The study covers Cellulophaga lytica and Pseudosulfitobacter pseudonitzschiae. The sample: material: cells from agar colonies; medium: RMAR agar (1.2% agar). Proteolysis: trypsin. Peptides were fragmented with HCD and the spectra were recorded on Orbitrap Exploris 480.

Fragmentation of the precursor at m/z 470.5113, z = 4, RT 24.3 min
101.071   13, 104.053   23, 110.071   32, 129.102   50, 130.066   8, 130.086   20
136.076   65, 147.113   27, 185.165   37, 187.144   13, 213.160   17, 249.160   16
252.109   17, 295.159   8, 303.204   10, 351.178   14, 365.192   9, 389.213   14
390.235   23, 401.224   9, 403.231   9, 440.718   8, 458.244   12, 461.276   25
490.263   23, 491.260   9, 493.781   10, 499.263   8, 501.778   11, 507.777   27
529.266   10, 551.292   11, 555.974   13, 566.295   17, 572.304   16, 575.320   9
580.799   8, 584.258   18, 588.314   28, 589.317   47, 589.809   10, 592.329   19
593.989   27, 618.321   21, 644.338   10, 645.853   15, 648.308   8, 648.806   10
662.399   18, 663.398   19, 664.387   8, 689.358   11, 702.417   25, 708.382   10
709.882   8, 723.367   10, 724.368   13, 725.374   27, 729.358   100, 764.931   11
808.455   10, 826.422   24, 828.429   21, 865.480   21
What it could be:
1) VNHIKDAVHYLQASGVK | 99%
Molecular formula: C84H135N25O24; Protein match: RNA methyltransferase, TrmH family, group 3 (Celly_2134, F0REY0); Position in protein: 155-171; Organism: Cellulophaga lytica; Order not fixed by the main ion series: D6-V8, G15-V16
Explained peaks:
mz,ion
147.113,y1
303.204,y3
390.235,y4
461.276,y5
702.417,y7
865.480,y8
501.778,y9++
644.338,y12++
708.382,y13++
764.931,y14++
555.974,y15+++
593.989,y16+++
351.178,b3
507.777,b9++
589.317,b10++
645.853,b11++
709.882,b12++
129.102,y1-H2O
130.086,y1-NH3
572.304,y6-NH3
499.263,b9-NH3++
580.799,b10-NH3++
252.109,internal NH
365.192,internal NHI
101.071,immonium Q
110.071,immonium H
136.076,immonium Y
Probable second peptide in the scan: MPHLLMAGATGQGK, 3+, precursor 471.25. Ions: y4 389.213, y5 490.263, b5 592.329, y7 618.321, y8 689.358, b6 723.367